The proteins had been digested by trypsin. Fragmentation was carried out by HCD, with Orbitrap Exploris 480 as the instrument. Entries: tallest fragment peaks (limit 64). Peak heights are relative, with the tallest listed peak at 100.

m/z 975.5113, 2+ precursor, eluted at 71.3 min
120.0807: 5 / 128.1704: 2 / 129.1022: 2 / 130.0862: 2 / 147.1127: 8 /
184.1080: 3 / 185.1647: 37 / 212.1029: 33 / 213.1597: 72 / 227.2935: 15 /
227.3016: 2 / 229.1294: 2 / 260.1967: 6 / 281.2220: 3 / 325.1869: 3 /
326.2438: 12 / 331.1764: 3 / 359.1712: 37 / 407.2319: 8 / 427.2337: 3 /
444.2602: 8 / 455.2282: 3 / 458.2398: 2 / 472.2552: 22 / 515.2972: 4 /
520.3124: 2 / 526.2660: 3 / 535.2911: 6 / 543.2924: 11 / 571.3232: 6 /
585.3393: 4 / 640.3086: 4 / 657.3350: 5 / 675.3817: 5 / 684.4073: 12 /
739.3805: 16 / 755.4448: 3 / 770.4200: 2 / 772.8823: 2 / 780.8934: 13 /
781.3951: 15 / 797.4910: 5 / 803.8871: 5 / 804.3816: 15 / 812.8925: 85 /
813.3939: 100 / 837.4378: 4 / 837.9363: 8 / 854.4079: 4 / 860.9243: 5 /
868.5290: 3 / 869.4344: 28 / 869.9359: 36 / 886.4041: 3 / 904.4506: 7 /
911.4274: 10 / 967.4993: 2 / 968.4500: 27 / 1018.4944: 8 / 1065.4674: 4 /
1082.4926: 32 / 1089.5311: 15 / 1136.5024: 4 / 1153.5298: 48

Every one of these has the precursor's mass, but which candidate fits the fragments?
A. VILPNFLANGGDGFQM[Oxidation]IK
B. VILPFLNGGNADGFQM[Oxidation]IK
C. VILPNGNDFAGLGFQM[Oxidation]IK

Result: A, VILPNFLANGGDGFQM[Oxidation]IK.

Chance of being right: 99%
Labelled peaks: F immonium (120.0807), y1-H2O (129.1022), y1-NH3 (130.0862), y1 (147.1127), int(PN-CO) (184.1080), a2 (185.1647), int(PN) (212.1029), b2 (213.1597), y2 (260.1967), int(LPN) (325.1869), b3 (326.2438), int(PNF) (359.1712), y3 (407.2319), int(LPNF) (472.2552), b5-NH3 (520.3124), y4 (535.2911), int(PNFLA) (543.2924), int(PNFLAN) (657.3350), y6-CH4SO (675.3817), b6 (684.4073), y6 (739.3805), y15-CH4SO^2 (780.8934), y15-CH4SO^2 13C (781.3951), b7 (797.4910), y15-H2O^2 (803.8871), y15-NH3^2 (804.3816), y15^2 (812.8925), y15^2 13C (813.3939), y16-CH4SO^2 (837.4378), y16-CH4SO^2 13C (837.9363), y7 (854.4079), y16-NH3^2 (860.9243), b8 (868.5290), y16^2 (869.4344), y16^2 13C (869.9359), y9-CH4SO (904.4506), y8 (911.4274), y9 (968.4500), y10-CH4SO (1018.4944), y10-NH3 (1065.4674), y10 (1082.4926), y11-CH4SO (1089.5311), y11-NH3 (1136.5024), y11 (1153.5298)